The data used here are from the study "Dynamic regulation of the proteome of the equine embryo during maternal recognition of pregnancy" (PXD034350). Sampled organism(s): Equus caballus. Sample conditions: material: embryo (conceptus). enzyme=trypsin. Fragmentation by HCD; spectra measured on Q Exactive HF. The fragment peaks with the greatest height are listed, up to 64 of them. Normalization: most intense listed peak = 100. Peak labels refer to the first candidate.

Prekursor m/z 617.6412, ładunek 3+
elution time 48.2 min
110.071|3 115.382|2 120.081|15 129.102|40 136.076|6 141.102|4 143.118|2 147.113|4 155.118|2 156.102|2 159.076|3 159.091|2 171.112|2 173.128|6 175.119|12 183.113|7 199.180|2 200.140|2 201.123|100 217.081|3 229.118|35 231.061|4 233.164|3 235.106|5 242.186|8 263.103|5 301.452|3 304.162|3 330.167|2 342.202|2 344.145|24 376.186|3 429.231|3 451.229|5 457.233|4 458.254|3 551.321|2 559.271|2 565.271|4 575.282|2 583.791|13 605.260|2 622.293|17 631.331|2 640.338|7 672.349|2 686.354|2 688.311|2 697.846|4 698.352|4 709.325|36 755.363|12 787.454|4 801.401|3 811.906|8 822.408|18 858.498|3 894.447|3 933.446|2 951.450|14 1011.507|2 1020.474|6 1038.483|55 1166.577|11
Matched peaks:
y1 175.12
y2 304.16
y3 451.23
y4 565.27
y5 622.29
y6 709.33
y7 822.41
y8 951.45
y9 1038.48
y10 1166.58
y10++ 583.79
y11++ 640.34
y12++ 697.85
y13++ 755.36
y14++ 811.91
b2 229.12
b3 342.20
b4 457.23
y8-H2O 933.45
y9-H2O 1020.47
y10-NH3++ 575.28
y11-H2O++ 631.33
b9-H2O 1011.51
a2 201.12
a4 429.23
int SE 217.08
int DD 231.06
int LK 242.19
int SEL 330.17
int IDD 344.15
F immonium 120.08
y12++ isotope 698.35
Putative peptide: DLIDDLKSELSGNFER, probability 0.99
Monoisotopic mass: 1849.9058 Da; Share of listed intensity explained: 76%; Cleavages seen: 14 of 15; Protein match: Annexin (ANXA4, F6S9R7); Measured neutral mass: 1849.902 Da; Residues whose order the peaks leave open: D1-L2